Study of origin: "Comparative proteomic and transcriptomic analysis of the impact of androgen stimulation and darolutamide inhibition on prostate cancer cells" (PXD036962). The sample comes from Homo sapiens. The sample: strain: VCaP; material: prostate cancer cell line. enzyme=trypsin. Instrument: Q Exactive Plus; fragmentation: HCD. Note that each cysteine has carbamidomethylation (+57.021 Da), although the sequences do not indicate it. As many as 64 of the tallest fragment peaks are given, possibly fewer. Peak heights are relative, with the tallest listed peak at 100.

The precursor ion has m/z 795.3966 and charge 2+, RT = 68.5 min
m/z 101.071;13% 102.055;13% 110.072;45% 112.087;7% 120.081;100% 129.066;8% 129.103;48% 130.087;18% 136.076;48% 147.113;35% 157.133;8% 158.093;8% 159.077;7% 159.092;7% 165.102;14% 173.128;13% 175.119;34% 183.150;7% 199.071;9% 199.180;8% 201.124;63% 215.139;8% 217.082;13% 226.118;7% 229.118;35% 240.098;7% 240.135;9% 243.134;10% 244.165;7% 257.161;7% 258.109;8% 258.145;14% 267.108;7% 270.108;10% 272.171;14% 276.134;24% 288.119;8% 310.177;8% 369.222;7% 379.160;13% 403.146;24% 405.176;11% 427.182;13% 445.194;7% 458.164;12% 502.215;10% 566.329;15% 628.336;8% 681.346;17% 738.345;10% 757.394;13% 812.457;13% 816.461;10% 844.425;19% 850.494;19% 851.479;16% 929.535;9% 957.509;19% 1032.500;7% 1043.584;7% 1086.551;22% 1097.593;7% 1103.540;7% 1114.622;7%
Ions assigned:
147.113: y1
310.177: y2
566.329: y4
681.346: y5
844.425: y6
957.509: y7
1086.551: y8
229.118: b2
129.103: y1-H2O
130.087: y1-NH3
201.124: a2
405.176: FQE internal
101.071: immonium Q
102.055: immonium E
120.081: immonium F
136.076: immonium Y
Top hit: DIFQEIYDKQYK
Confidence: high, 99%
Formula: C74H108N16O23
Theoretical neutral mass: 1588.7773 Da
Matched intensity: 47%
Protein: Isocitrate dehydrogenase [NADP] cytoplasmic (IDH1, O75874)
Protein positions: 225-236
Organism: Homo sapiens
Observed mass: 1588.779 Da